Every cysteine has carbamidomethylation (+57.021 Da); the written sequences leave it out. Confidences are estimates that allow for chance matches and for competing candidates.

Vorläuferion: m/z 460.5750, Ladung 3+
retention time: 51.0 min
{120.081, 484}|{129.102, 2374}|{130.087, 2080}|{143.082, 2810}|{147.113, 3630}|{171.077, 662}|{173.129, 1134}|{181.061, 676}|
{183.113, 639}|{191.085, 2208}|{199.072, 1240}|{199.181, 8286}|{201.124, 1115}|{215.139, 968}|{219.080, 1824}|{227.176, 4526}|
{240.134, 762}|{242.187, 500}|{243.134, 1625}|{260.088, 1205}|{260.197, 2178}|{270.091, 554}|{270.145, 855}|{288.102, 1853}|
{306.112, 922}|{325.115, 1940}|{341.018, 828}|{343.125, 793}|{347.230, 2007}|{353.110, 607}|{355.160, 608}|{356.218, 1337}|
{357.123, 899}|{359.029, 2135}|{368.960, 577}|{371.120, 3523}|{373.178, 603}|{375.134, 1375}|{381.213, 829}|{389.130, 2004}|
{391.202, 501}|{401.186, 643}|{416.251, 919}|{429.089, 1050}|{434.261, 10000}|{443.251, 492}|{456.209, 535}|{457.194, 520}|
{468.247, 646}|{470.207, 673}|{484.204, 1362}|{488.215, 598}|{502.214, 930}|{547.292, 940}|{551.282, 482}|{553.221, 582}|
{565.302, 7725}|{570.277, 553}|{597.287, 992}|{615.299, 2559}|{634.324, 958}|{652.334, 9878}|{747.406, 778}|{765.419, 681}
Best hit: LLESGDLSMSSIK, probability 99%
Chemical formula: C58H102N14O22S
Calculated monoisotopic mass: 1378.7014 Da
Precursor error: +1.3 ppm
Share of listed intensity explained: 71%
Backbone bonds with an ion: 10 of 12
Observed mass: 1378.703 Da
Order not shown by the fragments: G5-D6
Matched peaks: 147.113 is y1, 260.197 is y2, 347.230 is y3, 434.261 is y4, 565.302 is y5, 652.334 is y6, 765.419 is y7, 227.176 is b2, 356.218 is b3, 443.251 is b4, 615.299 is b6, 129.102 is y1-18, 130.087 is y1-17, 242.187 is y2-18, 416.251 is y4-18, 547.292 is y5-18, 634.324 is y6-18, 747.406 is y7-18, 597.287 is b6-18, 199.181 is a2, 173.129 is int(LS-28), 183.113 is int(LS-18), 191.085 is int(SM-28), 201.124 is int(LS), 215.139 is int(LE-28), 219.080 is int(SM), 243.134 is int(LE), 260.088 is int(SGD), 288.102 is int(SMS-18), 306.112 is int(SMS), 389.130 is int(ESGD)

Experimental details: The sample derives from Homo sapiens. The sample was digested using trypsin. Fragmentation | HCD.